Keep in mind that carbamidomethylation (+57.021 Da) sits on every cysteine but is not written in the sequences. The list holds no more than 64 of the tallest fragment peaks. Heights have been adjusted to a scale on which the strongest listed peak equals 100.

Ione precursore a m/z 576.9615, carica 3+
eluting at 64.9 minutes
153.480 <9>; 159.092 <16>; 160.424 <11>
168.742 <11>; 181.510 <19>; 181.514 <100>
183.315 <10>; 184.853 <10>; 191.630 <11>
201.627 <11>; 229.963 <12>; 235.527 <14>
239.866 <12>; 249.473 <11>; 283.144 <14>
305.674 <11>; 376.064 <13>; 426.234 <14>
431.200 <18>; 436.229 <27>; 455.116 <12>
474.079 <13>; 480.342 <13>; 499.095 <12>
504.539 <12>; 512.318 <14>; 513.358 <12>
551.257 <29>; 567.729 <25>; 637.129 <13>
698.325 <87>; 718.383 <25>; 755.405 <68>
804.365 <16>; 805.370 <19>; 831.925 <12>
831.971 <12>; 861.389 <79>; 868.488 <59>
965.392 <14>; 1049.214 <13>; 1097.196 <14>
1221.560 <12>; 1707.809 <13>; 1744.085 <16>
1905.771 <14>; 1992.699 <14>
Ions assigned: 436.229 = y3, 551.257 = y4, 698.325 = y5, 861.389 = y6, 431.200 = y6^2, 512.318 = b4, 755.405 = b6, 868.488 = b7, 426.234 = b7-17^2
Best candidate: ERILDQLYFDNFR, very strong, 99%
Calculated mass: 1727.8631 Da; Precursor error: -0.3 ppm; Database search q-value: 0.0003; Taxon: Chlamydomonas reinhardtii; Order taken from the database: E1-L4, D5-Q6, N11-R13

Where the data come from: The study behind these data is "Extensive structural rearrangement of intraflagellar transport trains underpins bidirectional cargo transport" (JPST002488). organism=Chlamydomonas reinhardtii. The study determines the structure of retrograde intraflagellar transport trains in Chlamydomonas cilia using cryo-electron tomography and in situ cross-linking mass spectrometry. Cilia from a temperature-sensitive dynein-2 mutant, shifted to the restrictive temperature to enrich retrograde trains, were cross-linked with DSSO during deciliation. Size-exclusion fractions of the digest were analysed by LC-MS in two independent preparations. Sample details: strain: CC-4422 (dhc1b-3, mt+); genotype: dhc1b-3 temperature-sensitive dynein-2 heavy chain mutant; material: cilia; treatment: 34 °C for 10 hours, in situ DSSO cross-linking; medium: Tris-acetate-phosphate (TAP); extract: DSSO cross-linked peptides, size exclusion chromatography fraction; fraction: SEC B12. Protein cleavage by trypsin. The data come from Orbitrap Eclipse.